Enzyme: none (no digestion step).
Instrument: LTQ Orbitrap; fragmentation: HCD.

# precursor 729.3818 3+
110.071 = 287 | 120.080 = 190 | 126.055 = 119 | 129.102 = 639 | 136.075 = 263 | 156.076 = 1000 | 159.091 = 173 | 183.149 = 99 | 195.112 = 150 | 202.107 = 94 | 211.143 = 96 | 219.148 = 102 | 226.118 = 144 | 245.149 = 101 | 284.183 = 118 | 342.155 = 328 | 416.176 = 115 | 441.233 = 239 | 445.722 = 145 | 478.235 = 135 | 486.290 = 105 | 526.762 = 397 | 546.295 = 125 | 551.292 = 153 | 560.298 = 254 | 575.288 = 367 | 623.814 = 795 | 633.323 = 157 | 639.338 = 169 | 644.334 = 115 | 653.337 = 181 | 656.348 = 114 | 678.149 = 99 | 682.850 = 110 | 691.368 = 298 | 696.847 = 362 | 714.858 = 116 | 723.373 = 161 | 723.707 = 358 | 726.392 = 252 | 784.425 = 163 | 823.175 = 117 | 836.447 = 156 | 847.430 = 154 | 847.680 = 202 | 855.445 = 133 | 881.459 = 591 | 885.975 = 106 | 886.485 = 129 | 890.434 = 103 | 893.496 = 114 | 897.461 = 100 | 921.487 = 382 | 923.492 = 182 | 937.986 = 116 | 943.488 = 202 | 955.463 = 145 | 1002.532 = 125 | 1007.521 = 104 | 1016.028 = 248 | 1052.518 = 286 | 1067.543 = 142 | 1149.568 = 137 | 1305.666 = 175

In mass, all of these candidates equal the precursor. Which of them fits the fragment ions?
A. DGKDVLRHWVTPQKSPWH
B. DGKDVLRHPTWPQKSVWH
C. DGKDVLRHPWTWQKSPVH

B, sequence DGKDVLRHPTWPQKSVWH.

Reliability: high
Peak assignments: 156.076 -> y1; 342.155 -> y2; 656.348 -> y5; 881.459 -> y7; 1067.543 -> y8; 633.323 -> y10++; 836.447 -> y13++; 885.975 -> y14++; 943.488 -> y15++; 416.176 -> b4; 784.425 -> b7; 921.487 -> b8; 560.298 -> b10++; 1305.666 -> b11; 653.337 -> b11++; 1016.028 -> b17++; 551.292 -> b10-H2O++; 644.334 -> b11-H2O++; 1007.521 -> b17-NH3++; 893.496 -> a8; 723.373 -> precursor-H2O+++; 723.707 -> precursor-NH3+++; 226.118 -> int(PQ); 726.392 -> int(PQKSVW); 110.071 -> imm(H); 159.091 -> imm(W)